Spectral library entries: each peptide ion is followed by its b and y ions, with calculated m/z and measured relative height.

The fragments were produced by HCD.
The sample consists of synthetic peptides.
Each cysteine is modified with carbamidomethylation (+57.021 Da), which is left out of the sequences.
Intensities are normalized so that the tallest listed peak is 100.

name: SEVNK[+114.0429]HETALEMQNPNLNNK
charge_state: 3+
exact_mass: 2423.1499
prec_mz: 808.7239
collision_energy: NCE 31
moz: [147.11, 217.08, 261.16, 350.19, 375.20, 488.28, 555.76, 612.30, 676.83, 699.38, 742.35, 806.38, 808.39, 809.39, 813.42, 863.40, 941.48, 1039.48, 1072.52, 1110.52, 1201.56, 1223.60, 1352.64]
i: [8, 31, 9, 10, 15, 5, 12, 8, 12, 59, 7, 7, 45, 100, 37, 8, 12, 9, 20, 9, 9, 10, 10]
ann: ["y1", "b2", "y2", "y6^2+", "y3", "y4", "b9^2+", "b10^2+", "b11^2+", "y6", "b12^2+", "b13^2+", "y14^2+", "b6", "y7", "b14^2+", "y8", "b8", "y9", "b9", "y10", "b10", "b11"]

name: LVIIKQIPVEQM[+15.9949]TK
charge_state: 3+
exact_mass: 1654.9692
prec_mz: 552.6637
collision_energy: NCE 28
moz: [147.11, 213.16, 248.16, 326.24, 348.24, 395.20, 424.71, 439.33, 453.31, 481.25, 523.25, 567.42, 609.33, 652.30, 665.87, 695.48, 722.42, 751.37, 771.95, 808.57, 848.42, 961.50, 1004.69, 1089.56, 1217.66]
i: [2, 54, 2, 11, 2, 4, 64, 8, 2, 2, 9, 5, 34, 37, 20, 29, 82, 20, 17, 22, 100, 12, 1, 11, 4]
ann: ["y1", "b2", "y2", "b3", "b6^2+", "y3", "y7^2+", "b4", "b8^2+", "y8^2+", "y4", "b5", "y10^2+", "y5", "y11^2+", "b6", "y12^2+", "y6", "y13^2+", "b7", "y7", "y8", "b9", "y9", "y10"]

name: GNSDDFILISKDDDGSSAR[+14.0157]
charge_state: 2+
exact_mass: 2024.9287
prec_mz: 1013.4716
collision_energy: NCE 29
moz: [172.07, 189.13, 347.20, 489.16, 491.26, 606.28, 636.23, 639.32, 695.86, 721.31, 749.31, 769.40, 826.91, 836.34, 862.39, 927.94, 964.43, 975.48, 1051.47, 1164.55, 1277.63, 1390.72]
i: [2, 5, 3, 4, 25, 17, 13, 10, 9, 19, 15, 20, 16, 20, 12, 11, 22, 9, 100, 54, 53, 9]
ann: ["b2", "y1", "y3", "b5", "y5", "y6", "b6", "y12^2+", "y13^2+", "y7", "b7", "y14^2+", "y15^2+", "y8", "b8", "y17^2+", "y9", "b9", "y10", "y11", "y12", "y13"]

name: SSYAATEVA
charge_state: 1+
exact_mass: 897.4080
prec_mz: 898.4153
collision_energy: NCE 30
moz: [189.12, 338.13, 409.17, 480.21, 581.26, 710.30]
i: [23, 100, 98, 53, 23, 25]
ann: ["y2", "b3", "b4", "b5", "b6", "b7"]

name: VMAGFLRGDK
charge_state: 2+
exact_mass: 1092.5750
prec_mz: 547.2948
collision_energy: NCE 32
moz: [147.11, 231.12, 302.15, 319.16, 359.17, 368.21, 396.72, 432.24, 475.26, 497.76, 588.35, 775.43, 792.44, 863.47, 947.48, 994.51]
i: [10, 34, 5, 2, 2, 2, 6, 30, 3, 38, 7, 3, 34, 100, 5, 18]
ann: ["y1", "b2", "b3", "y3", "b4", "y6^2+", "y7^2+", "y8^2+", "y4", "y9^2+", "y5", "b7", "y7", "y8", "b9", "y9"]